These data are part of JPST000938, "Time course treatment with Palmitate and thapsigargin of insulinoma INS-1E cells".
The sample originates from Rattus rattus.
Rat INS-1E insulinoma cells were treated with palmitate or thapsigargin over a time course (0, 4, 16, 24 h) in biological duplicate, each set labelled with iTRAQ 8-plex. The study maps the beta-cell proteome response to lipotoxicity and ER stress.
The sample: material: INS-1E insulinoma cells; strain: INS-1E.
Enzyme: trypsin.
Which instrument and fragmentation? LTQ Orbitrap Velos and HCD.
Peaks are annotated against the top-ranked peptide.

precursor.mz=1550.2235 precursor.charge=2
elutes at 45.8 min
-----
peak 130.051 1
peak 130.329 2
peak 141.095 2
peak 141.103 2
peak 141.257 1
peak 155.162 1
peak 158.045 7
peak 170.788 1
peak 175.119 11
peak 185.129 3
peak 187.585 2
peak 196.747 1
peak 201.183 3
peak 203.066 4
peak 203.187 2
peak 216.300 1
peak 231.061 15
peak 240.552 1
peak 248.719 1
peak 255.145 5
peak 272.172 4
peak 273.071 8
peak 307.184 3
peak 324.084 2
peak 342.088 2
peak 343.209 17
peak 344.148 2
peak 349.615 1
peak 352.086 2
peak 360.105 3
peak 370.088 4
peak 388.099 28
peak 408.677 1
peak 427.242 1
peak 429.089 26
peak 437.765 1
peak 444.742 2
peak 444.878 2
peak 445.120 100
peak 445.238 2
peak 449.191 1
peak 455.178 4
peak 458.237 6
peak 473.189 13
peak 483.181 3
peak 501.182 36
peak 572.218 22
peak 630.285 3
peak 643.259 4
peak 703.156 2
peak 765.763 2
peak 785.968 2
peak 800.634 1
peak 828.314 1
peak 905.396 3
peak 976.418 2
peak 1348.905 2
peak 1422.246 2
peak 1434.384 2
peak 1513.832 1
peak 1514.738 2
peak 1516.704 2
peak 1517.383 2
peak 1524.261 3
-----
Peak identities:
m/z 130.051: a1
m/z 158.045: b1
m/z 175.119: y1
m/z 185.129: int. IA
m/z 203.066: int. DD-CO
m/z 231.061: int. DD
m/z 255.145: y2-NH3
m/z 272.172: y2
m/z 273.071: b2
m/z 343.209: y3
m/z 344.148: int. DDI
m/z 360.105: a3
m/z 370.088: b3-H2O
m/z 388.099: b3
m/z 458.237: y4
m/z 473.189: a4
m/z 483.181: b4-H2O
m/z 501.182: b4
m/z 572.218: b5
m/z 630.285: y6
m/z 643.259: b6
Peptide call: (ac)-DDDIAALVVDNGSGM(ox)C(cam)K(itraq8)AGFAGDDAPR
Assignment confidence: very strong, 99%
Mods: acetylation on the N-terminus, oxidation on M15, carbamidomethylation on C16 and an iTRAQ 8-plex tag on K17; Elemental formula: C121[13C]7H203N36[15N]O48S2; Monoisotopic mass: 3098.4228 Da; Explained intensity: 50%; Bond coverage: 11 of 26; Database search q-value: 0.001; Measured neutral mass: 3098.432 Da